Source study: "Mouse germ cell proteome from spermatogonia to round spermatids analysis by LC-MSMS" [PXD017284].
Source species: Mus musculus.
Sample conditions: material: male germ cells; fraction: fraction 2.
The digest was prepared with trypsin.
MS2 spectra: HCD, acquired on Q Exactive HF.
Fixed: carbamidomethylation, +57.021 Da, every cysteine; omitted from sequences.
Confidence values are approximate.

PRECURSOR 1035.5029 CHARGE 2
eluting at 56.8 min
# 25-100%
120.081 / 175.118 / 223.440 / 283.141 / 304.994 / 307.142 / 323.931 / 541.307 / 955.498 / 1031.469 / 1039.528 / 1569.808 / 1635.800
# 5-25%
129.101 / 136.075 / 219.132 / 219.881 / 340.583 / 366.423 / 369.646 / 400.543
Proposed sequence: RVIGDNPWTPEQLEQCK
P(correct): 90%
Chemical formula: C89H140N26O29S | Share of listed intensity explained: 42% | Cleavages seen: 4 of 16 | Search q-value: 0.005 | Observed mass: 2068.991 Da | Stretches of unproven order: R1-D5, N6-T9, P10-E14, C16-K17
Marked peaks:
y2 +CK: 307.142
y8: 1031.469
b5: 541.307
b9: 1039.528
b14: 1635.800
y1-18: 129.101